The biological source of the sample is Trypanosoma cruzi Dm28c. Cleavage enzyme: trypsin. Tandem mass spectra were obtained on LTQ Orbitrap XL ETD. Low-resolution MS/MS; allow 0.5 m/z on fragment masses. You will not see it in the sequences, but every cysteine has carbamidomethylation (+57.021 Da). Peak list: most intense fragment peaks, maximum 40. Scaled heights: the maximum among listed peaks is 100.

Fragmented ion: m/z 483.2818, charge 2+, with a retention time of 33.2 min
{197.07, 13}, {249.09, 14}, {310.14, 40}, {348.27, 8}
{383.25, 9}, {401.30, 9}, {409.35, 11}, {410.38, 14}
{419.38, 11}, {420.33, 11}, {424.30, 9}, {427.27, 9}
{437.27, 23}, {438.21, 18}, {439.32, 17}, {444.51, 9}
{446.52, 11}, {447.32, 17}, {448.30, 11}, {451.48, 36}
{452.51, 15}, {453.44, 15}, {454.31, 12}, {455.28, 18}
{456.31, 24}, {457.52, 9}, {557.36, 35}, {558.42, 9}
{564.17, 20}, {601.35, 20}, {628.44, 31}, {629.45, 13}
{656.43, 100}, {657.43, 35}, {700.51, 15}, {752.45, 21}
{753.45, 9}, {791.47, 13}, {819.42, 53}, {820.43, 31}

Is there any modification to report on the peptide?
No, nothing to report.

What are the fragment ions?
310.14 -> y2 +YK; 409.35 -> y3 +V; 752.45 -> y6 +PVF; 557.36 -> b5; 656.43 -> b6 +V; 819.42 -> b7 +Y; 197.07 -> b2-17; 791.47 -> a7; 410.38 -> b4 or b7(2+); 558.42 -> b5+i; 657.43 -> b6+i; 753.45 -> y6+i; 820.43 -> b7+i

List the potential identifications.
GRPVFVYK - 99%

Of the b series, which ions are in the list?
b5, b6 and b7.